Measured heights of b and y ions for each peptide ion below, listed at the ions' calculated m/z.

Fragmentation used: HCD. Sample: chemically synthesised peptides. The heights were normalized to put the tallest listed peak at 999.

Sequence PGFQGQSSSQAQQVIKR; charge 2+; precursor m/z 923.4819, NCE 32
155.081	351	b_2
175.119	876	y_1
302.150	397	b_3
303.214	424	y_2
416.298	627	y_3
430.208	622	b_4
515.366	189	y_4
615.289	495	b_6
643.425	168	y_5
708.881	144	y_13(2+)
771.484	330	y_6
772.911	500	y_14(2+)
842.521	474	y_7
846.445	512	y_15(2+)
874.956	684	y_16(2+)
970.579	324	y_8
1057.611	364	y_9
1144.643	645	y_10
1231.675	999	y_11
1359.734	196	y_12
1416.755	915	y_13

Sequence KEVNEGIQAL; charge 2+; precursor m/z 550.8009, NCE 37
132.102	863	y_1
203.139	519	y_2
258.145	76	b_2
300.653	204	b_5(2+)
329.164	105	b_6(2+)
331.198	27	y_3
357.213	170	b_3
385.706	15	b_7(2+)
471.256	113	b_4
600.299	201	b_5
657.320	999	b_6
770.404	604	b_7
898.463	160	b_8
969.500	35	b_9

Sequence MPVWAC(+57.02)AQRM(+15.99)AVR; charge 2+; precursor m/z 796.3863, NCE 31
175.119	999	y_1
229.101	175	b_2
274.187	91	y_2
328.169	548	b_3
345.224	98	y_3
514.248	98	b_4
585.285	121	b_5
624.278	108	b_10(2+)
709.331	73	b_12(2+)
730.866	90	y_12(2+)
745.316	67	b_6
1100.513	129	b_9
1417.654	187	b_12

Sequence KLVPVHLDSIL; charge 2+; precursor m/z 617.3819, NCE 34
132.102	338	y_1
242.186	342	b_2
245.186	195	y_2
332.218	15	y_3
337.721	375	b_6(2+)
341.255	999	b_3
394.263	120	b_7(2+)
438.307	40	b_4
451.777	620	b_8(2+)
495.293	830	b_9(2+)
537.376	221	b_5
551.835	78	b_10(2+)
674.435	175	b_6
697.388	310	y_6
787.519	80	b_7
796.456	25	y_7
893.509	449	y_8
902.546	81	b_8
989.578	228	b_9
992.578	196	y_9
1102.662	66	b_10
1105.662	52	y_10

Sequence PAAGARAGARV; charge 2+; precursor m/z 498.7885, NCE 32
169.097	702	b_2
240.134	240	b_3
297.156	105	b_4
414.744	187	y_9(2+)
440.249	999	b_10(2+)
450.262	146	y_10(2+)
473.283	239	y_5
524.294	195	b_6
723.390	169	b_9
828.480	112	y_9

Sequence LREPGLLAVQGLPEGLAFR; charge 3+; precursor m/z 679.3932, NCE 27
175.119	19	y_1
322.187	15	y_2
333.700	8	b_6(2+)
390.242	67	b_7(2+)
393.224	28	y_3
395.216	347	y_7(2+)
399.235	16	b_3
425.761	245	b_8(2+)
451.758	32	y_8(2+)
475.295	101	b_9(2+)
506.309	9	y_4
539.324	66	b_10(2+)
544.298	24	y_10(2+)
553.309	9	b_5
563.330	89	y_5
567.835	296	b_11(2+)
593.833	11	y_11(2+)
624.377	58	b_12(2+)
666.393	60	b_6
692.373	40	y_6
737.425	43	b_14(2+)
779.477	86	b_7
789.425	999	y_7
850.515	297	b_8
902.509	51	y_8
949.583	127	b_9
959.531	269	y_9
1077.641	21	b_10
1087.589	123	y_10
1134.663	117	b_11
1186.658	20	y_11
1247.747	73	b_12
1257.695	6	y_12

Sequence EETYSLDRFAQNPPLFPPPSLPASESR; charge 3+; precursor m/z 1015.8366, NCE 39
175.119	233	y_1
262.151	292	y_2
472.246	117	y_9(2+)
520.772	554	y_10(2+)
569.299	189	y_11(2+)
646.315	577	y_6
759.400	97	y_7
776.357	57	b_13(2+)
846.432	214	y_8
943.484	627	y_9
994.448	76	b_8
1040.537	619	y_10
1137.590	999	y_11
1284.642	106	b_23(2+)
1284.658	106	y_12
1340.612	90	b_11
1454.655	238	b_12

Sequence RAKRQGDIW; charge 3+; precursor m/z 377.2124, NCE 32
205.097	65	y_1
228.146	9	b_2
256.674	10	b_4(2+)
318.181	5	y_2
320.704	9	b_5(2+)
349.214	21	b_6(2+)
356.240	3	b_3
406.728	999	b_7(2+)
463.270	29	b_8(2+)

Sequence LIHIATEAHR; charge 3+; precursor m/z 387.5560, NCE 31
156.593	186	y_2(2+)
175.119	596	y_1
192.111	268	y_3(2+)
307.156	179	y_5(2+)
342.675	113	y_6(2+)
364.234	554	b_3
383.215	921	y_3
399.217	124	y_7(2+)
467.746	561	y_8(2+)
477.318	121	b_4
512.258	346	y_4
524.288	90	y_9(2+)
548.355	88	b_5
613.305	391	y_5
684.342	999	y_6
797.426	452	y_7